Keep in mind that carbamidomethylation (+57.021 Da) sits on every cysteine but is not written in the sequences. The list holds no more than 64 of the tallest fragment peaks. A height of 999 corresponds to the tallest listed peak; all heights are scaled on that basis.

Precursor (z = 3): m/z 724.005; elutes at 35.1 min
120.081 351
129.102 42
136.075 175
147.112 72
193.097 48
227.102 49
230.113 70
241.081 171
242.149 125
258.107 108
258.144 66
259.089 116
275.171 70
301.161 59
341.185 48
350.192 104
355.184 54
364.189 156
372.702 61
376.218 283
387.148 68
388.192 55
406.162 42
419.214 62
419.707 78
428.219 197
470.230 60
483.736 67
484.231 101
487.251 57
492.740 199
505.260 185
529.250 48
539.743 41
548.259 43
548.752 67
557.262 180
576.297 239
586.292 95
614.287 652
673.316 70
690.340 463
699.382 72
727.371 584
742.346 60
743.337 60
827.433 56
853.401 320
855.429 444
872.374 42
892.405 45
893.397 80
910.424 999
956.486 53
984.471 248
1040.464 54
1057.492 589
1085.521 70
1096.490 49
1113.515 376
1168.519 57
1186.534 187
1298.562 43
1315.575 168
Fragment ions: 147.112 (y1 +K), 275.171 (y2 +Q), 376.218 (y3 +T), 505.260 (y4 +E), 576.297 (y5 +A), 690.340 (y6 +N), 853.401 (y7 +Y), 910.424 (y8 +G), 1057.492 (y9 +F), 529.250 (y9^2), 1186.534 (y10 +E), 1315.575 (y11 +E), 129.102 (y1-H2O), 258.144 (y2-NH3), 487.251 (y4-H2O), 673.316 (y6-NH3), 892.405 (y8-H2O), 893.397 (y8-NH3), 1040.464 (y9-NH3), 1168.519 (y10-H2O), 227.102 (int. PE), 230.113 (int. TQ), 241.081 (int. EE-H2O), 242.149 (int. LQ), 258.107 (int. QE), 259.089 (int. EE), 387.148 (int. QEE), 406.162 (int. EEF), 120.081 (Imm-F), 136.075 (Imm-Y)
Best candidate: [+43.0058]-Q[+0.9840]KSPELQEEFGYNAETQK
Estimated confidence: strong, 90%
Mods: carbamylation on the N-terminus and deamidation on Q1
Molecular formula: C93H140N24O36
Theoretical neutral mass: 2168.9862 Da
Cleavages seen: 11 of 17
Order not fixed by the main ion series: Q1-Q7

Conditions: Species of origin: Homo sapiens. Fragmentation = HCD.